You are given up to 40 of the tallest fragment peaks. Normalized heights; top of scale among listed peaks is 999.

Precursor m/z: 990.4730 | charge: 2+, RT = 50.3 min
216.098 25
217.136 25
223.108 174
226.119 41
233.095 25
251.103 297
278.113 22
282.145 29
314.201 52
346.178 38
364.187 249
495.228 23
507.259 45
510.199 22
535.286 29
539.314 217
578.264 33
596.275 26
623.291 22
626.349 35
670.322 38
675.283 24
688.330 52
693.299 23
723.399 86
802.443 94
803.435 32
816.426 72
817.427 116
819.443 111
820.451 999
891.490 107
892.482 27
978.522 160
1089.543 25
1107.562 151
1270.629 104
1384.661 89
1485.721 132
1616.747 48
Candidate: SYLMTNYESAPPSPQYK[Label:2H(4)] (0.99)
Molecular formula: C89H126[2H]4N20O29S
Theoretical neutral mass: 1978.9284 Da
Mass error: +1.5 ppm
Cleavages seen: 13 of 16
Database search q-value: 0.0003
From protein: Gamma-glutamylcyclotransferase (GGCT, O75223)
Position in protein: 124-140
Organism: Homo sapiens
Stretches of unproven order: S1-Y2, P14-Q15, Y16-K17
Explained peaks: y2 (314.201), y4 (539.314), y5 (626.349), y6 (723.399), y7 (820.451), y8 (891.490), y9 (978.522), y10 (1107.562), y11 (1270.629), y12 (1384.661), y13 (1485.721), y14 (1616.747), b2 (251.103), b3 (364.187), b4 (495.228), b5 (596.275), y7-H2O (802.443), y10-H2O (1089.543), b2-H2O (233.095), b3-H2O (346.178), b5-H2O (578.264), b6-NH3 (693.299), a2 (223.108), int TN (216.098), int PQ (226.119), int NY (278.113), int PPS (282.145), int PPSPQ (507.259), int MTNY (510.199), int PPSPQY (670.322)

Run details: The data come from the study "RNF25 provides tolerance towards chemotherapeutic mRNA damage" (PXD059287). Organism(s): Homo sapiens. Experimental condition: strain: HAP1; material: cells; dose: 5 µM; time: 4 hours; extract: diGly (ubiquitin remnant) peptide enrichment. Proteolytic enzyme: trypsin. Which instrument and fragmentation? Q Exactive Plus and HCD.